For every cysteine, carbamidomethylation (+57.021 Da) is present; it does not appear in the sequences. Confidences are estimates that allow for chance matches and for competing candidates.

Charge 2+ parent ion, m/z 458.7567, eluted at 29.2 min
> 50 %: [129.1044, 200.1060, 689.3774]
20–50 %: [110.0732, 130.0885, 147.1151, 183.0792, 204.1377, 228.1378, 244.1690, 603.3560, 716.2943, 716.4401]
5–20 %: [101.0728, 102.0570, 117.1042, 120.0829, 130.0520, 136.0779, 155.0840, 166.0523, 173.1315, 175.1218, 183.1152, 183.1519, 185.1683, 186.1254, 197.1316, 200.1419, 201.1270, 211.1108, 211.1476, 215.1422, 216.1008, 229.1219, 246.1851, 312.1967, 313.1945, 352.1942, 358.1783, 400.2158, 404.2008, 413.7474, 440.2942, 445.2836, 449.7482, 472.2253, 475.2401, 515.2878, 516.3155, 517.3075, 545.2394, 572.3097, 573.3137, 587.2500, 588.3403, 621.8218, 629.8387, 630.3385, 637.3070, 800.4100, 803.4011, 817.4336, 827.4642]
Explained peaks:
147.1151 → y1
244.1690 → y2
404.2008 → y3
475.2401 → y4
689.3774 → y6
817.4336 → y7
228.1378 → b2
129.1044 → y1-H2O
130.0885 → y1-NH3
800.4100 → y7-NH3
400.2158 → y7-H2O++
211.1108 → b2-NH3
200.1419 → a2
449.7482 → p-H2O++
101.0728 → Imm-Q
Rank 1: VQTLACPK 0.99
Theoretical neutral mass: 915.4848 Da | Error: +15.3 ppm | Bonds covered: 6 of 7 | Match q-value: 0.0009

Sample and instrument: Sample details: material: bacterial cells; medium: meat simulation medium; time: exponential growth phase. Peptides were produced with trypsin as the protease. Setup: Q Exactive HF-X, HCD.